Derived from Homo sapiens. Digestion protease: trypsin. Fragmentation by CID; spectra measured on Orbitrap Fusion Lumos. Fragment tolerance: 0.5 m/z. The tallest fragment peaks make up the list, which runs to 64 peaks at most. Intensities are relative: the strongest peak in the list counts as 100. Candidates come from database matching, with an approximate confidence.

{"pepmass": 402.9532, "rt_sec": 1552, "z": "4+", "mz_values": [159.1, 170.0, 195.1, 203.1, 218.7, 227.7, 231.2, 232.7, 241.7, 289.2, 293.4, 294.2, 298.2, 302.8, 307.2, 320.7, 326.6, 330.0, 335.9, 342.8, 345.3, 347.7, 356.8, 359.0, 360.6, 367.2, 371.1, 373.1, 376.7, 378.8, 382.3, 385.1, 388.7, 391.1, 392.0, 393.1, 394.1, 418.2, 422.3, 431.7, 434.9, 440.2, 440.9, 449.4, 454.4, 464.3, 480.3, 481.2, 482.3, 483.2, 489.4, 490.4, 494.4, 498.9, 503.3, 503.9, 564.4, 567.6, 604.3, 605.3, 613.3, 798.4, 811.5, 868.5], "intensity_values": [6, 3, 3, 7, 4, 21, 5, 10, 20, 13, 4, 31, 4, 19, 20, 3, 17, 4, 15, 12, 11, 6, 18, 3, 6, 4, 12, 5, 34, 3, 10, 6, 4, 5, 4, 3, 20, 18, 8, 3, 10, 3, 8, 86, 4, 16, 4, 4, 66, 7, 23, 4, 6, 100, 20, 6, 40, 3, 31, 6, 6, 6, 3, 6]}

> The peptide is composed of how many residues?
Residue count: 11.

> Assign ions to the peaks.
y2 +NR	289.2
y3 +E	418.2
y4 +W	604.3
y4++	302.8
y5++ +H	371.1
y6 +G	798.4
y7++ +V	449.4
y8++ +V	498.9
y9++ +M	564.4
y9+++	376.7
b1 +[+229.1629]-D	345.3
b2 +H	482.3
b2++	241.7
b3 +M	613.3
b3++	307.2
b4++ +V	356.8
b5 +V	811.5
b6 +G	868.5
b6++	434.9
b7++ +H	503.3
b7+++	335.9
b2-H2O	464.3
a2	454.4
immonium W	159.1
b2 isotope	483.2
y4 isotope	605.3

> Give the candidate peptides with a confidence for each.
[+229.1629]-DHMVVGHWENR (99%)

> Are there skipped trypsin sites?
None.

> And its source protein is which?
Unhealthy ribosome biogenesis protein 2 homolog (URB2, Q14146), residues 845 to 855.

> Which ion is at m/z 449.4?
Assignment for m/z 449.4: y7++, i.e. the last 7 residues (VGHWENR), charge 2+.

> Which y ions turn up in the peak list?
y2, y3, y4, y5, y6, y7, y8 and y9.